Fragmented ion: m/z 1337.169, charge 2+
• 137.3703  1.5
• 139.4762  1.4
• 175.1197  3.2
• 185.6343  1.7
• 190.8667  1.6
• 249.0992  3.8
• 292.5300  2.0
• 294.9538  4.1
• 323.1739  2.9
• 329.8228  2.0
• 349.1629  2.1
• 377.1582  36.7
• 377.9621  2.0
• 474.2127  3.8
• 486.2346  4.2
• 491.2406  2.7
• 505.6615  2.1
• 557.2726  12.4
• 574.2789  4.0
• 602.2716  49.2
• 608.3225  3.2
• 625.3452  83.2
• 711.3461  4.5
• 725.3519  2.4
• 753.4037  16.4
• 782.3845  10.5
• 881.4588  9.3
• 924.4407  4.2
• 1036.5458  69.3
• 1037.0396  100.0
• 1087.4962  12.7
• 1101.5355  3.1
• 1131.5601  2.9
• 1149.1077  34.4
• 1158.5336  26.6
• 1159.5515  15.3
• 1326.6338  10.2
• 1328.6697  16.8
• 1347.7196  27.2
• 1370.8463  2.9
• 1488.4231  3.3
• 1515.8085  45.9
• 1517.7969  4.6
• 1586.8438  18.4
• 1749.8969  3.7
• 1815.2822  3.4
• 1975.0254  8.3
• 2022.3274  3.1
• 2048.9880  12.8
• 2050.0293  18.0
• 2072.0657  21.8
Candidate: (-17.03)-QHQPQPPQYAPAPQQLQQPPQQR [very strong]
PTMs: cyclisation to pyroglutamate on the N-terminus | Molecular formula: C118H177N37O35 | Share of listed intensity explained: 88% | From protein: GRB2-related adapter protein 2 (GRAP2, O75791) | Protein positions: 199-221 | Taxon: Homo sapiens | Neutral mass: 2672.323 Da | Stretches of unproven order: Q1-H2, P7-Q8, P11-A12, P13-L16, P19-Q22
Ion assignments:
- 1037.0396: y(18)(2+) isotope
- 625.3452: y(5)
- 1036.5458: y(18)(2+)
- 602.2716: b(5)
- 1515.8085: y(13)
- 377.1582: b(3)
- 1149.1077: y(20)(2+)
- 1347.7196: y(11)
- 1158.5336: b(10)
- 2072.0657: y(18)
- 1586.8438: y(14)
- 1328.6697: prec-NH3(2+)
- 753.4037: y(6)
- 2048.9880: b(18)
- 1087.4962: b(9)
- 557.2726: internal-PPQYA
- 1326.6338: b(12)
- 881.4588: y(7)
- 1975.0254: y(17)
- 711.3461: internal-PQPPQY
- 924.4407: b(8)
- 486.2346: internal-PPQY
- 574.2789: a(5)
- 249.0992: b(2)
- 474.2127: b(4)
- 1749.8969: y(15)
- 608.3225: y(5)-NH3
- 175.1197: y(1)
- 323.1739: internal-PQP
- 491.2406: internal-HQPQ
- 349.1629: a(3)

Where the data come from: The sample comes from Homo sapiens. Note that fragmentation was by HCD.